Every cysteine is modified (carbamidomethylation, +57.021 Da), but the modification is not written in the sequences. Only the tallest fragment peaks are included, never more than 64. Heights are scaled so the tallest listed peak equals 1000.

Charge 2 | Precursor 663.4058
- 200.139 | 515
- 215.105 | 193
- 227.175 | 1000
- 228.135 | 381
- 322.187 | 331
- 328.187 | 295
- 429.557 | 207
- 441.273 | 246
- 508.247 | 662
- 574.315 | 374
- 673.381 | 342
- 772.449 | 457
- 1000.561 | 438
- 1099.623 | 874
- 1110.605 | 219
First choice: LIVDLVVEGGLAK
Chance of being right: 99%
Competing matches: none in contention
Monoisotopic mass: 1324.7966 Da; Precursor mass error: +0.3 ppm; Explained intensity: 75%; Bond coverage: 6 of 12; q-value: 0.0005; Protein: Ketol-acid reductoisomerase (NADP(+)) (ilvC, B1XL20); Position in protein: 234-246; Neutral mass: 1324.797 Da; Residues the ladder does not order: E8-K13
Assigned peaks: b2 at 227.175; y11 at 1099.623; y2-18 at 200.139; y8 at 772.449; y10 at 1000.561; int GGL at 228.135; y6 at 574.315; y7 at 673.381; y7-18(2+) at 328.187; b4 at 441.273

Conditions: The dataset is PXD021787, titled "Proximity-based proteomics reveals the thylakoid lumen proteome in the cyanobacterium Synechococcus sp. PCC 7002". Species in the dataset: Synechococcus sp. and Picosynechococcus sp. PCC 7002. The digest was prepared with trypsin. The instrument in this experiment was Q Exactive HF-X. Note that fragments of known charge are reported as if singly charged.